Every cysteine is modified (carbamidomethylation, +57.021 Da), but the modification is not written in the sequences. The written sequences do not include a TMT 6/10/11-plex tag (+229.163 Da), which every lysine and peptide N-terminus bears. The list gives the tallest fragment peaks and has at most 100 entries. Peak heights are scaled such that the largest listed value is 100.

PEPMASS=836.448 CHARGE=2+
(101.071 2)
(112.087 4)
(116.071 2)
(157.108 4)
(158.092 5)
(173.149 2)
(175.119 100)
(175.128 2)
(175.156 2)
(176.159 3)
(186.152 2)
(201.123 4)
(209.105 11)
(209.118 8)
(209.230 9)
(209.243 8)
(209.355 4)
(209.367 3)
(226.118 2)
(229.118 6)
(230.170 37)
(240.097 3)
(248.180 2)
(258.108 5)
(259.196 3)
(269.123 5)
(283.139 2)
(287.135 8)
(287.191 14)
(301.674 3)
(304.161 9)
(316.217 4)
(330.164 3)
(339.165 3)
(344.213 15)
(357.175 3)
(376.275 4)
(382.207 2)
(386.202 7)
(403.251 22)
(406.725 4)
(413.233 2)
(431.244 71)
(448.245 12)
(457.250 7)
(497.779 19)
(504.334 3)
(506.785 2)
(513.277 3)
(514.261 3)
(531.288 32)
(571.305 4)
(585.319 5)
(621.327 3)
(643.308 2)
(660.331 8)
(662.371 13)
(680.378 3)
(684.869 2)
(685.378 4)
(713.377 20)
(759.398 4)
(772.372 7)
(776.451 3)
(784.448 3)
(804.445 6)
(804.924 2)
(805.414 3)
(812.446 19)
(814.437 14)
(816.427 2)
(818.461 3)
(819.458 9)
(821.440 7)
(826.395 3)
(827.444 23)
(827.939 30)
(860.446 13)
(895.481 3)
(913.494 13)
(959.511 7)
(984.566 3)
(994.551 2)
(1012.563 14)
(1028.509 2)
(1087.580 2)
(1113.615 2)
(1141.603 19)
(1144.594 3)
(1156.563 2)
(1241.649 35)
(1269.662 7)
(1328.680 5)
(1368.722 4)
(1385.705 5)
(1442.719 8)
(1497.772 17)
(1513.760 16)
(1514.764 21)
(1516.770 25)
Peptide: GGSPGQVTVEQVER
Confidence in the match: 0.99
Not ruled out: none found
Modifications: only the fixed ones; Chemical formula: C67[13C]4H119N20[15N]O25; Calculated mass: 1670.8791 Da; Explained intensity: 70%; Neutral mass: 1670.881 Da; Stretches of unproven order: none
Interpreted peaks:
m/z 101.071: imm. Q
m/z 112.087: imm. R-NH3
m/z 157.108: y1-H2O
m/z 158.092: y1-NH3
m/z 175.119: y1
m/z 201.123: VT internal
m/z 229.118: VE internal
m/z 230.170: whole tag
m/z 240.097: EQ-H2O internal
m/z 258.108: EQ internal
m/z 259.196: a1
m/z 283.139: PGQ internal
m/z 287.135: y2-NH3
m/z 287.191: b1
m/z 304.161: y2
m/z 316.217: a2
m/z 330.164: TVE internal
m/z 339.165: VEQ-H2O internal
m/z 344.213: b2
m/z 357.175: VEQ internal
m/z 382.207: PGQV internal
m/z 386.202: y3-NH3
m/z 403.251: a3
m/z 413.233: b3-H2O
m/z 431.244: b3
m/z 513.277: y4-H2O
m/z 514.261: y4-NH3
m/z 531.288: y4
m/z 585.319: b5
m/z 621.327: y11 2+
m/z 643.308: y5-NH3
m/z 660.331: y5
m/z 685.378: a6
m/z 713.377: b6
m/z 759.398: y6
m/z 784.448: a7
m/z 812.446: b7
m/z 827.444: parent-H2O 2+
m/z 827.939: parent-NH3 2+
m/z 860.446: y7
m/z 895.481: b8-H2O
m/z 913.494: b8
m/z 959.511: y8
m/z 984.566: a9
m/z 994.551: b9-H2O
m/z 1012.563: b9
m/z 1087.580: y9
m/z 1113.615: a10
m/z 1141.603: b10
m/z 1144.594: y10
m/z 1241.649: y11
m/z 1269.662: b11
m/z 1328.680: y12
m/z 1368.722: b12
m/z 1385.705: y13
m/z 1497.772: b13

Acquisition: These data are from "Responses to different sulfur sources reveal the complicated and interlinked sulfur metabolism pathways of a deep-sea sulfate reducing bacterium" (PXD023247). The sample analysed here came from Oceanidesulfovibrio marinus. Sample conditions: run type: fraction series; strain: CS1; material: cells. The protease used was trypsin. Instrument used: Q Exactive Plus. Fragmentation used: HCD.